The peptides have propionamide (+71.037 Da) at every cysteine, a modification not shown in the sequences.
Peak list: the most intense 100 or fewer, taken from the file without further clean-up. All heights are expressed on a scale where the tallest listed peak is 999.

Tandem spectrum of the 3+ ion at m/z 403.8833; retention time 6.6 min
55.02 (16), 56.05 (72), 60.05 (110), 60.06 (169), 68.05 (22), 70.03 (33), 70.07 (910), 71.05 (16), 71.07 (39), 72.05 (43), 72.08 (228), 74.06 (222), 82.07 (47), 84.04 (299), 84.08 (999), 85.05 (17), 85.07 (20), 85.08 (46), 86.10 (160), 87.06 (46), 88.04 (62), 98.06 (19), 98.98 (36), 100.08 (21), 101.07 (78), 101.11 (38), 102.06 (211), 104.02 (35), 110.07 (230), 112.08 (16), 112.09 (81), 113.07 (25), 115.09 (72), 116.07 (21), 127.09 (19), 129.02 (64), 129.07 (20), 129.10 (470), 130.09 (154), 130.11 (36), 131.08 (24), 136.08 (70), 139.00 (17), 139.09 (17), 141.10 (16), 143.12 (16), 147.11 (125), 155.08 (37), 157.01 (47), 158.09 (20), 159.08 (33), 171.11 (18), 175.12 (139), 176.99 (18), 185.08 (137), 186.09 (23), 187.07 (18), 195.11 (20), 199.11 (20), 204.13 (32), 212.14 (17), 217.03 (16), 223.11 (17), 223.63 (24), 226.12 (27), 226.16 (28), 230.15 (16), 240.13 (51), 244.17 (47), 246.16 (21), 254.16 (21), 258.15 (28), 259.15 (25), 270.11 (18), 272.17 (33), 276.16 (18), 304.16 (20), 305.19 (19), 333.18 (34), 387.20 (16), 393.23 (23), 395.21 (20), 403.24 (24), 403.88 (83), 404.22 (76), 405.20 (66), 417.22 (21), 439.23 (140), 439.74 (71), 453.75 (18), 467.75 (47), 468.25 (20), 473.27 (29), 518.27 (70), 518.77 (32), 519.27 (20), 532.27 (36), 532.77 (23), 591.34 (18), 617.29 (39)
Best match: RPRPTPGDGEK
Estimated probability: 99%
Modified residues: none
Chemical formula: C50H84N18O17
Monoisotopic mass: 1208.6262 Da
Matched intensity: 60%
Cleavages seen: 4 of 10
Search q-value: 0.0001
Protein match: PHD finger protein 23 (PHF23, Q9BUL5)
Residues: 201-211
Taxon: Homo sapiens
Peak assignments:
- 70.07: imm(P)
- 71.07: imm(P) 13C
- 74.06: y1++
- 84.04: imm(E-H2O)
- 84.08: imm(K-NH3)
- 85.05: imm(E-H2O) 13C
- 85.08: imm(K-NH3) 13C
- 88.04: imm(D)
- 101.11: imm(K)
- 102.06: imm(E)
- 112.09: imm(R-NH3)
- 129.10: y1-H2O+
- 130.09: y1-NH3+
- 130.11: y1-H2O+ 13C
- 147.11: y1+
- 254.16: b2+
- 258.15: y2-H2O+
- 270.11: int. PGD
- 333.18: y3+
- 393.23: b3-NH3+
- 403.88: precursor+++
- 404.22: precursor+++ 13C
- 439.23: b8++
- 439.74: b8++ 13C
- 467.75: b9++
- 468.25: b9++ 13C
- 518.27: y10-H2O++
- 518.77: y10-H2O++ 13C
- 519.27: y10-H2O++ 13C2
- 532.27: b10++
- 532.77: b10++ 13C
- 591.34: b5-NH3+

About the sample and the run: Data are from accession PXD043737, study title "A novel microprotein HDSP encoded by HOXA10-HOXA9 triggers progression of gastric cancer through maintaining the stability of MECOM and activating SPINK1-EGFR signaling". The sample was taken from Homo sapiens. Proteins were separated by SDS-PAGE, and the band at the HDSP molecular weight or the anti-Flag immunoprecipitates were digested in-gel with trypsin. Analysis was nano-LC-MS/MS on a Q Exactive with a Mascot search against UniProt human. Proteolysis was carried out with trypsin. Fragmentation was carried out by HCD, with Q Exactive HF as the instrument.